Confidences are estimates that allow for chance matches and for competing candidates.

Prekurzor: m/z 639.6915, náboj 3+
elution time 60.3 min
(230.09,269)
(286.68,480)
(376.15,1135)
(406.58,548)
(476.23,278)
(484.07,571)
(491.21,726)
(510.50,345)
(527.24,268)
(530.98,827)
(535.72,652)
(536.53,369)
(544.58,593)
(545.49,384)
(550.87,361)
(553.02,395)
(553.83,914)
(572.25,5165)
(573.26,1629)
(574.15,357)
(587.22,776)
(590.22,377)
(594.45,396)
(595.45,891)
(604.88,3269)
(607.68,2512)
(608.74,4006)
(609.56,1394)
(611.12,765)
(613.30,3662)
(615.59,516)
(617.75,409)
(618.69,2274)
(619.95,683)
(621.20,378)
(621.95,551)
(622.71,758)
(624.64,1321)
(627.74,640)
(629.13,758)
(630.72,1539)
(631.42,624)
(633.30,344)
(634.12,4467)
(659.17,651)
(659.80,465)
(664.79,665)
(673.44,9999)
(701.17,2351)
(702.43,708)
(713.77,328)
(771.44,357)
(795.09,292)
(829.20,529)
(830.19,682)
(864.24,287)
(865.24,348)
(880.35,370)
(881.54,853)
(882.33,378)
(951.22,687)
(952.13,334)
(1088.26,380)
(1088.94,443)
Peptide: [+229.1629]-VFYPQSHQEPVK[+229.1629] - 98%
Modified residues: a TMT 6/10/11-plex tag on the N-terminus and a TMT 6/10/11-plex tag on K12 | Formula: C84[13C]8H139N19[15N]2O23 | Error: -1.8 ppm | Matched intensity: 41% | Cleavages seen: 6 of 11 | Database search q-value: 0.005 | Protein match: Ataxin-1-like (Atxn1l, P0C7T6) | Residues: 392-403
Assigned peaks: 376.15 -> y1, 527.24 -> y7++, 572.25 -> y3, 573.26 -> y3 isotope, 608.74 -> b8++, 611.12 -> a3, 630.72 -> y9-H2O++, 673.44 -> b9++, 701.17 -> y4, 771.44 -> b11++, 829.20 -> y5, 864.24 -> b5, 951.22 -> b6, 952.13 -> b6 isotope

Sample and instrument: Biological source: Mus musculus. The protease used was trypsin. The data were collected using CID fragmentation. Fragment masses are of low resolution, good to about 0.5 m/z.